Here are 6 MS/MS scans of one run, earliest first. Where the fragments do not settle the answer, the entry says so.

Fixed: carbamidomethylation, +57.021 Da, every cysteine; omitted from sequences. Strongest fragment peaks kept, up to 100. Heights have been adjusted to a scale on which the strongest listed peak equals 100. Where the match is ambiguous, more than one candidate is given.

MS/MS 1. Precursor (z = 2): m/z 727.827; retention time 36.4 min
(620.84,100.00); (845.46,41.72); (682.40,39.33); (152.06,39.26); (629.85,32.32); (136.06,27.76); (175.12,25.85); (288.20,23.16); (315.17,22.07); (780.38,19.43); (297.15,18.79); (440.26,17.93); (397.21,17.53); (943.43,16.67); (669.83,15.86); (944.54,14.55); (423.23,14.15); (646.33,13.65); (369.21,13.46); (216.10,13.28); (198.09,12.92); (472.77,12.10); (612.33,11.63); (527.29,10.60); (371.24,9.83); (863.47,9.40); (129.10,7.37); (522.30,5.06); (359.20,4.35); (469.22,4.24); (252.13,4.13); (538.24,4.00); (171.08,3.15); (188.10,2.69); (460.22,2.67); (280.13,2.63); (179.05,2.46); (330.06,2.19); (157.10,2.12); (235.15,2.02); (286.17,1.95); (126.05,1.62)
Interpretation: QSVVYGGKS[+79.9663]T[+79.9663]IR
Probability: 95%
Alternatives: QSVVY[+79.9663]GGKST[+79.9663]IR (5%)
Matched intensity: 30%; Taxon: Homo sapiens; Neutral mass: 1453.639 Da
Annotated peaks for the leading candidate: 175.12 is y(1); 188.10 is a(2); 198.09 is b(2)-H2O; 216.10 is b(2); 286.17 is internal-SVV; 288.20 is y(2); 297.15 is b(3)-H2O; 315.17 is b(3); 371.24 is y(3)-H3PO4; 397.21 is b(4)-NH3; 469.22 is y(3); 538.24 is y(4)-H3PO4; 780.38 is y(7)-H3PO4; 943.43 is y(8)-H3PO4

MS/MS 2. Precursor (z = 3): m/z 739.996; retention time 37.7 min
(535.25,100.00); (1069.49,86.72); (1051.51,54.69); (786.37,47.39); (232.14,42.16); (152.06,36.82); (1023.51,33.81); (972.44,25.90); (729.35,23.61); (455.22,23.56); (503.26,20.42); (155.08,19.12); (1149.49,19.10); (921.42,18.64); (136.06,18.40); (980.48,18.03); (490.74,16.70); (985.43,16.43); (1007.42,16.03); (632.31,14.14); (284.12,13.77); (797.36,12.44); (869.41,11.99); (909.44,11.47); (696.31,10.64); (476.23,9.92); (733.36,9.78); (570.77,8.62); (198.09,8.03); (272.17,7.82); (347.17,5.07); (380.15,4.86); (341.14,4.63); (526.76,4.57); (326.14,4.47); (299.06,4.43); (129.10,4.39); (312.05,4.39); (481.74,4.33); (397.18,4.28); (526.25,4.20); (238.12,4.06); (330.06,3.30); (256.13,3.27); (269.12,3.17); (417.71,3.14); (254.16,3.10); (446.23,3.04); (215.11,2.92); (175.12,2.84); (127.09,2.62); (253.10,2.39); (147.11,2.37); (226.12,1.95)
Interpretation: SLPREES[+79.9663]AGAAPGEGPEGVDGR
Probability: 60%
Alternatives: S[+79.9663]LPREESAGAAPGEGPEGVDGR (40%)
Taxon: Homo sapiens; Neutral mass: 2216.966 Da
Annotated peaks for the leading candidate: 127.09 is internal-PG-CO; 155.08 is internal-PG; 175.12 is y(1); 215.11 is y(2)-NH3; 226.12 is internal-APG; 232.14 is y(2); 254.16 is internal-PR; 284.12 is internal-PGE; 341.14 is internal-PGEG; 347.17 is y(3); 455.22 is b(9)-H3PO4²⁺; 490.74 is b(10)-H3PO4²⁺; 503.26 is y(5); 526.25 is y(11)-H2O²⁺; 535.25 is y(11)²⁺; 570.77 is y(12)²⁺; 729.35 is y(7); 786.37 is y(8); 909.44 is b(9)-H3PO4; 972.44 is y(10); 980.48 is b(10)-H3PO4; 1007.42 is b(9); 1051.51 is b(11)-H3PO4; 1069.49 is y(11); 1149.49 is b(11)

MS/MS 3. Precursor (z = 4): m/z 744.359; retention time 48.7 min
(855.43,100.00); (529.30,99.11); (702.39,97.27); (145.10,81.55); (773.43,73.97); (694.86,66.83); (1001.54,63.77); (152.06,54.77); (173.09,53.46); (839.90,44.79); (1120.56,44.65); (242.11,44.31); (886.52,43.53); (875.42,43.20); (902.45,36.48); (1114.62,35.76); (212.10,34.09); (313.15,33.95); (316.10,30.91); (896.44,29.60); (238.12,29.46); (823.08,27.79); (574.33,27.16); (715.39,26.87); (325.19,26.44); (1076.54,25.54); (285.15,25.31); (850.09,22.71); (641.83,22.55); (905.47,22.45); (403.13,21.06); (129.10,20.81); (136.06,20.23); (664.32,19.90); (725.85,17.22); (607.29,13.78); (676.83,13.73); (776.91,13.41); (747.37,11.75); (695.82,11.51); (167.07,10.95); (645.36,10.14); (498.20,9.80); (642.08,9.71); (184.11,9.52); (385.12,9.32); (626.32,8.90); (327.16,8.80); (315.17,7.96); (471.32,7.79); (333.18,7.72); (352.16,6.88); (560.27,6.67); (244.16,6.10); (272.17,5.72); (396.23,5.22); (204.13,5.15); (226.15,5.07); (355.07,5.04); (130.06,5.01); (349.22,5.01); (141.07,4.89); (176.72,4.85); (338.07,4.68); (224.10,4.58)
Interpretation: TAS[+79.9663]APNLAETEKETAEHLDLAGASSRPK
Probability: 98%
Matched intensity: 54%; Taxon: Homo sapiens; Neutral mass: 2973.407 Da
Annotated peaks: 129.10 is y(1)-H2O; 145.10 is a(2); 173.09 is b(2); 184.11 is internal-PN-CO; 212.10 is internal-PN; 226.15 is y(2)-H2O; 242.11 is b(3)-H3PO4; 244.16 is y(2); 313.15 is b(4)-H3PO4; 325.19 is internal-PNL; 396.23 is internal-APNL; 574.33 is y(5); 645.36 is y(6); 702.39 is y(7); 747.37 is y(21)³⁺; 773.43 is y(8); 776.91 is y(15)²⁺; 823.08 is y(23)³⁺; 855.43 is y(24)³⁺; 886.52 is y(9); 905.47 is y(17)²⁺; 1001.54 is y(10); 1076.54 is y(20)-NH3²⁺; 1114.62 is y(11); 1120.56 is y(21)²⁺

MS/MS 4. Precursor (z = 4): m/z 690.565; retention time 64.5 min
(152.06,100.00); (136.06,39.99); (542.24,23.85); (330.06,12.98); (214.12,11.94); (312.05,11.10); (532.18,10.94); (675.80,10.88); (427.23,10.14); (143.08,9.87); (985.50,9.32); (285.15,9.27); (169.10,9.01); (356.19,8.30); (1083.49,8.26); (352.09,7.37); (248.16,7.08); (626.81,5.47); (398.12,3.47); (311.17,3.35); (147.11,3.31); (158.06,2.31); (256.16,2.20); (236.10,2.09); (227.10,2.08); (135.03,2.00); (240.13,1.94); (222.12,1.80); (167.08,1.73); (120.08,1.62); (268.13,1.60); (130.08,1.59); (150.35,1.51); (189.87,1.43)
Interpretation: AAAAAAAATMALAAPSS[+79.9663]PTPES[+79.9663]PTMLTK
Probability: 50%
Alternatives: AAAAAAAAT[+79.9663]MALAAPSSPTPES[+79.9663]PTMLTK (10%); AAAAAAAATMALAAPSS[+79.9663]PTPESPT[+79.9663]MLTK (10%); AAAAAAAATMALAAPSSPT[+79.9663]PES[+79.9663]PTMLTK (5%)
Neutral mass: 2758.231 Da
Annotated peaks for the leading candidate: 130.08 is y(1)-NH3; 143.08 is b(2); 147.11 is y(1); 214.12 is b(3); 240.13 is internal-AAP; 248.16 is y(2); 256.16 is internal-ALA; 285.15 is b(4); 352.09 is internal-PSS[+79.9663]; 356.19 is b(5); 427.23 is b(6); 542.24 is y(9)²⁺; 675.80 is y(12)-H3PO4²⁺; 1083.49 is y(9)

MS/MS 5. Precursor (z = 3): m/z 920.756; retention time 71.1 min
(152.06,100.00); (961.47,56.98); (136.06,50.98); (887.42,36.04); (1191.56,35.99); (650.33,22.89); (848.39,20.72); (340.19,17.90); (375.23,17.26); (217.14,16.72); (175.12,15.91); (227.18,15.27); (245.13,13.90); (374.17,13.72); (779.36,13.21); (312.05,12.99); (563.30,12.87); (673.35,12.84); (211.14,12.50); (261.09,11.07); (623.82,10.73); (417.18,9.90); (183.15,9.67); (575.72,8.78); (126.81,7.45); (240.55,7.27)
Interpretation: IMEFSAPLPLENETEIS[+79.9663]ESGMTVR
Probability: 90%
Matched intensity: 58%; Taxon: Homo sapiens; Neutral mass: 2759.246 Da
Annotated peaks: 175.12 is y(1); 183.15 is internal-PL-CO; 211.14 is internal-PL; 217.14 is a(2); 245.13 is b(2); 261.09 is internal-ME; 340.19 is internal-PLE; 374.17 is b(3); 375.23 is y(3); 563.30 is y(5); 650.33 is y(6); 779.36 is y(7); 848.39 is y(8)-H3PO4; 887.42 is y(16)-H3PO4²⁺; 961.47 is y(9)-H3PO4; 1191.56 is y(11)-H3PO4

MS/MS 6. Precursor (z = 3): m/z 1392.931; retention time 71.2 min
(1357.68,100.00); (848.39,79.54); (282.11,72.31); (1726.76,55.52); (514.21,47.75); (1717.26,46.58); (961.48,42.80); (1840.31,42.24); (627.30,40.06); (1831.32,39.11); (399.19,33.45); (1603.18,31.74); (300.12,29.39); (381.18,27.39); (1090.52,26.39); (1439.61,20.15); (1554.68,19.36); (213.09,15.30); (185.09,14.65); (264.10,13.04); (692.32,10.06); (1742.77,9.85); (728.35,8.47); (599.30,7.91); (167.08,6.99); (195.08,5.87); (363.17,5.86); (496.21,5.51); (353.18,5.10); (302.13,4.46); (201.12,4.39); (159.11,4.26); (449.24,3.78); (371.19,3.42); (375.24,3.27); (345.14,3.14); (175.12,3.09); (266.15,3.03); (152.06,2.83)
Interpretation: DPSVDITQDLVDESEEERFDDMSS[+79.9663]PGLELPSCELSR
Probability: 65%
Alternatives: DPSVDITQDLVDESEEERFDDMS[+79.9663]SPGLELPSCELSR (10%); DPSVDITQDLVDES[+79.9663]EEERFDDMSSPGLELPSCELSR (10%)
Taxon: Homo sapiens; Neutral mass: 4175.771 Da
Annotated peaks for the leading candidate: 175.12 is y(1); 185.09 is a(2); 195.08 is b(2)-H2O; 201.12 is internal-LS; 213.09 is b(2); 282.11 is b(3)-H2O; 300.12 is b(3); 302.13 is internal-SVD; 345.14 is internal-TQD; 371.19 is a(4); 375.24 is y(3); 381.18 is b(4)-H2O; 399.19 is b(4); 496.21 is b(5)-H2O; 514.21 is b(5); 599.30 is a(6); 627.30 is b(6); 728.35 is b(7); 848.39 is y(7); 961.48 is y(8); 1090.52 is y(9); 1357.68 is y(12); 1554.68 is y(27)-H3PO4²⁺; 1726.76 is y(30)-H3PO4²⁺

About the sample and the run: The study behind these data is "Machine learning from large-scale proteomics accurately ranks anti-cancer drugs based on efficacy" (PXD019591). The sample was taken from Homo sapiens. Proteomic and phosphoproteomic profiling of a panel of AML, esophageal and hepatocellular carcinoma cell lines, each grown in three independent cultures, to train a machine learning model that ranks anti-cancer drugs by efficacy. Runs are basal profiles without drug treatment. The sample: material: cancer cell line. Digest: trypsin. Acquisition instrument: Q Exactive Plus.